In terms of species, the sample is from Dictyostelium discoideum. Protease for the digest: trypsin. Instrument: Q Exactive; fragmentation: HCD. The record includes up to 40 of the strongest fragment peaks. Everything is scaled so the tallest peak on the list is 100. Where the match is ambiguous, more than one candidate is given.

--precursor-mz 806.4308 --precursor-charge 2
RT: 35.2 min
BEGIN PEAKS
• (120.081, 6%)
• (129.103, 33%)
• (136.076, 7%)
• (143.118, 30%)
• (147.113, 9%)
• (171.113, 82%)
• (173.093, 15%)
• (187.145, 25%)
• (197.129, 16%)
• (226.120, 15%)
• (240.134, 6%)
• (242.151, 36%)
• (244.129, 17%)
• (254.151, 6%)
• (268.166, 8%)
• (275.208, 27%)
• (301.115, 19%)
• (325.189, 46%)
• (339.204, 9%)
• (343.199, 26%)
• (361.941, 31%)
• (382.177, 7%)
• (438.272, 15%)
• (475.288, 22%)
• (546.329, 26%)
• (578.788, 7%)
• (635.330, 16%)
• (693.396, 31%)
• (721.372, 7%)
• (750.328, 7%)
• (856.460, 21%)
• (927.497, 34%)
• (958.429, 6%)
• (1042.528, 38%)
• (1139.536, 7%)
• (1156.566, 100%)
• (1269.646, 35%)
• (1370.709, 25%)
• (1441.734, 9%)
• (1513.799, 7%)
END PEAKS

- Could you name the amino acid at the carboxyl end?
  That is lysine (K).

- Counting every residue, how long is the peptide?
  A total of 15 residues.

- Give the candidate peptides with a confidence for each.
  * VAATINDAYFAAEKK, very high, 99%

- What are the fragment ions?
  y10 (1156.566); b2 (171.113); b4-H2O (325.189); y9 (1042.528); b3 (242.151); y11 (1269.646); y8 (927.497); y1-H2O (129.103); y6 (693.396); a2 (143.118); y2 (275.208); b4 (343.199); y5 (546.329); y12 (1370.709); y4 (475.288); y7 (856.460); NDA internal (301.115); AAT internal (244.129); y11 2+ (635.330); b5-H2O (438.272); AAT-H2O internal (226.120); AT internal (173.093); y13 (1441.734); y1 (147.113); AYF internal (382.177); y10-NH3 (1139.536); Y immonium (136.076); y10 2+ (578.788); y13 2+ (721.372); F immonium (120.081)

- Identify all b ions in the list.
  b2, b3 and b4.